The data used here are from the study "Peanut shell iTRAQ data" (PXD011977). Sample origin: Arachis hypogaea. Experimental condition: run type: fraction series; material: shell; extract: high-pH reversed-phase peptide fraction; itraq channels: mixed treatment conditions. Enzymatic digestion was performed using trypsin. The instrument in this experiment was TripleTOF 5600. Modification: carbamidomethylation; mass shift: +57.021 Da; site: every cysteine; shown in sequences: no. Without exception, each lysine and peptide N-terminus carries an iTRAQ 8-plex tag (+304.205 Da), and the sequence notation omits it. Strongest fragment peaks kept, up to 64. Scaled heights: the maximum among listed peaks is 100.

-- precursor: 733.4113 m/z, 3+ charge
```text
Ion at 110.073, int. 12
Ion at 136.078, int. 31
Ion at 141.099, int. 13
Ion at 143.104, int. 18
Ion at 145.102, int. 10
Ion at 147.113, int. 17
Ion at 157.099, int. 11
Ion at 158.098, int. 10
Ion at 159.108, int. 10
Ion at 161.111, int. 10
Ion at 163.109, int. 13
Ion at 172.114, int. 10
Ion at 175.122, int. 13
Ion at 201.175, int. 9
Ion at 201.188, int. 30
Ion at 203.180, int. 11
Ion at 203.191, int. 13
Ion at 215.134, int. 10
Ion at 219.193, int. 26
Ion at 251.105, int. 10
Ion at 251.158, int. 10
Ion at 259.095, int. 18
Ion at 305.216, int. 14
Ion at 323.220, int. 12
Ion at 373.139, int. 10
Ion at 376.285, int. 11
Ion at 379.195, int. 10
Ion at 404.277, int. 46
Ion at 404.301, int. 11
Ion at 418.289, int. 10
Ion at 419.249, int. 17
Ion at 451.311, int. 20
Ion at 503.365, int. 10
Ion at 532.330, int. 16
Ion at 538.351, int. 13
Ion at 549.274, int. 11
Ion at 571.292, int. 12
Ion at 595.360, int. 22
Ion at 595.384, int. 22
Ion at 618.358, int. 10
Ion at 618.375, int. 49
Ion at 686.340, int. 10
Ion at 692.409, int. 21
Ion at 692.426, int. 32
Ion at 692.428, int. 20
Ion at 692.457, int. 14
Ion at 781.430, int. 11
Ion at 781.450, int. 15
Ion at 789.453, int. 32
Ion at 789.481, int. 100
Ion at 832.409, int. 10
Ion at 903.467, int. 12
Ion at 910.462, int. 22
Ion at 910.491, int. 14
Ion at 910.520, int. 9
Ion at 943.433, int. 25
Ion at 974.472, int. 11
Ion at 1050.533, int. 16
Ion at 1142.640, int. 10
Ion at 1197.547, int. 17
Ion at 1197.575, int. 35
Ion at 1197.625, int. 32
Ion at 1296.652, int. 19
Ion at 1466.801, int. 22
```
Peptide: VVDYETGEVLPPGSK
Confidence: 99%
Modified residues: only the fixed ones
Formula: C85[13C]14H160N22[15N]2O31
Bond coverage: 11 of 14
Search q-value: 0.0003
Peak annotations: 136.078 imm Y, 376.285 a1, 404.277 b1, 451.311 y1, 538.351 y2, 595.360 y3, 618.375 b3, 692.426 y4, 781.430 b4, 789.481 y5, 910.491 b5, 1050.533 b7-H2O, 1197.575 b8, 1296.652 b9